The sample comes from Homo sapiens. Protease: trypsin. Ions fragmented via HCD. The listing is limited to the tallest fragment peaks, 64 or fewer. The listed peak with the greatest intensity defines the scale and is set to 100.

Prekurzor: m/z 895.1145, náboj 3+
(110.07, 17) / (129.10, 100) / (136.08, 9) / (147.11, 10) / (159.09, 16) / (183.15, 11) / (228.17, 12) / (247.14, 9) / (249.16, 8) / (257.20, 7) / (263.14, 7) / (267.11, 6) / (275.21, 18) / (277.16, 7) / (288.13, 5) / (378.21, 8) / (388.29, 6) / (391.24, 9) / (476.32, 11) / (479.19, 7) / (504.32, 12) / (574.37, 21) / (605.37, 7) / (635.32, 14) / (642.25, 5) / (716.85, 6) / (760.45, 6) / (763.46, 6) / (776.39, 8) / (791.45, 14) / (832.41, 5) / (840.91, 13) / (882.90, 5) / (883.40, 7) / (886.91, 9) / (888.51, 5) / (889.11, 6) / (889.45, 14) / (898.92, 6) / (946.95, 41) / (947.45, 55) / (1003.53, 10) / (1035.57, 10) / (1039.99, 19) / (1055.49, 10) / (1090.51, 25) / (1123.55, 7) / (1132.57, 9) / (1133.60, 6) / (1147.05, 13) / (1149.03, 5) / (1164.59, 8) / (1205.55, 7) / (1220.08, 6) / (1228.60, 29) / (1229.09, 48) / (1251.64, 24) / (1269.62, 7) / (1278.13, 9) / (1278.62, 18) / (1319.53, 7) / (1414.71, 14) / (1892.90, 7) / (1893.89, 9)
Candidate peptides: {"KVYITWPDEHYSEFQADWLKK": 0.99}
Mods: none
Explained intensity: 88%
Precursor neutral mass: 2682.322 Da
Fragment annotation: 110.07 (imm. H), 129.10 (y1-H2O), 136.08 (imm. Y), 147.11 (y1), 159.09 (imm. W), 228.17 (b2), 249.16 (internal YI-CO), 257.20 (y2-H2O), 263.14 (internal VY), 267.11 (internal EH), 275.21 (y2), 277.16 (internal YI), 288.13 (internal TW), 378.21 (internal YIT), 388.29 (y3), 391.24 (b3), 476.32 (a4), 479.19 (internal PDEH), 504.32 (b4), 574.37 (y4), 605.37 (b5), 635.32 (b10²⁺), 642.25 (internal PDEHY), 716.85 (b11²⁺), 776.39 (y12²⁺), 791.45 (b6), 840.91 (y13²⁺), 888.51 (b7), 889.11 (parent-H2O³⁺), 889.45 (parent-NH3³⁺), 946.95 (y15²⁺), 947.45 (y15²⁺+i), 1003.53 (b8), 1035.57 (y8), 1039.99 (y16²⁺), 1055.49 (b17²⁺), 1090.51 (y17²⁺), 1132.57 (b9), 1147.05 (y18²⁺), 1220.08 (y19-NH3²⁺), 1228.60 (y19²⁺), 1229.09 (y19²⁺+i), 1251.64 (y10), 1269.62 (b10), 1278.13 (y20²⁺), 1278.62 (y20²⁺+i), 1414.71 (y11), 1892.90 (y15), 1893.89 (y15+i)